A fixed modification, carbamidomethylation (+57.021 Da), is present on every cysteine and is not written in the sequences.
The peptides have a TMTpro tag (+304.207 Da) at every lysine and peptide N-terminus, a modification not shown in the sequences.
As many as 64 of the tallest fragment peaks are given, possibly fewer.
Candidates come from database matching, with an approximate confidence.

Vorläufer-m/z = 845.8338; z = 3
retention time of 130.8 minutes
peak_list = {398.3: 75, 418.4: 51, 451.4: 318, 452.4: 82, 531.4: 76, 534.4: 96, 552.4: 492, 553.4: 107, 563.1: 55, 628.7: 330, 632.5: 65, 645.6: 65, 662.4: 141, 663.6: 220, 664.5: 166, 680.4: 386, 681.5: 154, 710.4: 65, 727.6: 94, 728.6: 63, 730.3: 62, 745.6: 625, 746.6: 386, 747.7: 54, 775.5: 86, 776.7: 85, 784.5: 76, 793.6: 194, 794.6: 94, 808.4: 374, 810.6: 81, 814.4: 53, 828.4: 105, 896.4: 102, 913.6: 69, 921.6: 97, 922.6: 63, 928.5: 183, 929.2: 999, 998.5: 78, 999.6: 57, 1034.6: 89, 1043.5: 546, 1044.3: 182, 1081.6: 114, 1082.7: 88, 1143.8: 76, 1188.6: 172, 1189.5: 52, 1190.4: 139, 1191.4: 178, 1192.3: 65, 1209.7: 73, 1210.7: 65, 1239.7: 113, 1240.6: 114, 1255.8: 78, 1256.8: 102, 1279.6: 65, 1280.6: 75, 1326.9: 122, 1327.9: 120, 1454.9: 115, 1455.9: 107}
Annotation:
745.6	b4
1043.5	b16²⁺
552.4	y2
746.6	b4 M+1
680.4	y3
808.4	b12²⁺
628.7	b9²⁺
451.4	y1
793.6	y4
928.5	b14²⁺
681.5	y3 M+1
1326.9	b10
1327.9	b10 M+1
1454.9	b11
1081.6	y6
1455.9	b11 M+1
553.4	y2 M+1
896.4	y13²⁺
921.6	y5
534.4	y2-H2O
794.6	y4 M+1
727.6	b4-H2O
1082.7	y6 M+1
775.5	y4-H2O
452.4	y1 M+1
1255.8	b9
531.4	b2
1280.6	y8
1209.7	y7
913.6	b6
1210.7	y7 M+1
632.5	b3
922.6	y5 M+1
563.1	b8-H2O²⁺
418.4	b1
Best match: IITIPATQLAQCQLQTK (prob. 0.99)
Chemical formula: C100[13C]14H197N25[15N]4O32S
Precursor error: +1.8 ppm
Share of listed intensity explained: 62%

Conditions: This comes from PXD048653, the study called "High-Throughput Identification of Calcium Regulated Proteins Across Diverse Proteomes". Species: Homo sapiens. Proteome integral solubility alteration (PISA) thermal stability assays were used to find proteins whose thermostability changes with calcium, across human cell lysate, yeast lysate and mouse mitochondria. In these runs, HEK293T lysates treated with EGTA, calcium, magnesium or calcium plus magnesium were heated over a 42-62 °C gradient, and the soluble fractions were TMTpro-multiplexed and fractionated. Experimental condition: strain: HEK293T; material: cell lysate, soluble fraction after heating; treatment: thermal gradient 42-62 °C (PISA); fraction: 3. Peptides were produced with trypsin as the protease. Measured on Orbitrap Eclipse (CID). Expect fragment mass errors of up to 0.5 m/z.